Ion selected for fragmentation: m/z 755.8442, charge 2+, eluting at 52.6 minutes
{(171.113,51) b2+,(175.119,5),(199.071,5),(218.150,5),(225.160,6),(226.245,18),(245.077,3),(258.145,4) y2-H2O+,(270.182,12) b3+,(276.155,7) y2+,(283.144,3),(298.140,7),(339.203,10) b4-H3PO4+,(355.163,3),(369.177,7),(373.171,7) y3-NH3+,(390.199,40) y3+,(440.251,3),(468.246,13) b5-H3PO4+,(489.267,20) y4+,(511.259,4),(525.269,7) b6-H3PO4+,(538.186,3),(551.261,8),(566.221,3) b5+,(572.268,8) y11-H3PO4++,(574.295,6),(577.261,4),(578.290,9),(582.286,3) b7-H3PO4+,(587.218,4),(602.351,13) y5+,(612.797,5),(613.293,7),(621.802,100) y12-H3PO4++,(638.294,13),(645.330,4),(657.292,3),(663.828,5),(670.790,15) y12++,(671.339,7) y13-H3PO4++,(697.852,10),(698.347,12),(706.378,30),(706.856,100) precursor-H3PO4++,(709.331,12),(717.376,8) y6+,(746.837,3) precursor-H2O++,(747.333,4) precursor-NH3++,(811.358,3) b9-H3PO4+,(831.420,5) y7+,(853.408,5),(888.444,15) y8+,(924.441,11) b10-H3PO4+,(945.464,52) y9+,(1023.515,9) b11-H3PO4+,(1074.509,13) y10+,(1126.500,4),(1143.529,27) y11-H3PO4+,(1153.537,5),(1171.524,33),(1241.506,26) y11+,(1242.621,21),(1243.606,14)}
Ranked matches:
1) AVVS(ph)EGGNDLVNEK | very strong, 99%
PTMs: phosphorylation on S4
Chemical formula: C59H100N17O27P
Precursor error: +1.7 ppm
Intensity explained: 68%
Observed mass: 1509.674 Da
Order not fixed by the main ion series: A1-V2, E13-K14

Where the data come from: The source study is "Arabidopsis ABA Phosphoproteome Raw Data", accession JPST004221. The biological material was derived from Arabidopsis thaliana. The study tracks how the Arabidopsis phosphoproteome responds to abscisic acid over time in shoots and roots. Two-week-old wild-type Col-0 seedlings were treated with 50 µM ABA for 0, 15, 30 and 90 min, with three independent biological replicates per condition. Sample details: strain: Col-0; genotype: wild type; material: shoot; treatment: abscisic acid (ABA); dose: 50 µM; time: 90 min; extract: phosphopeptide enrichment (HAMMOC). Digestion was done with trypsin. Peptides were fragmented with HCD and the spectra were recorded on Q Exactive.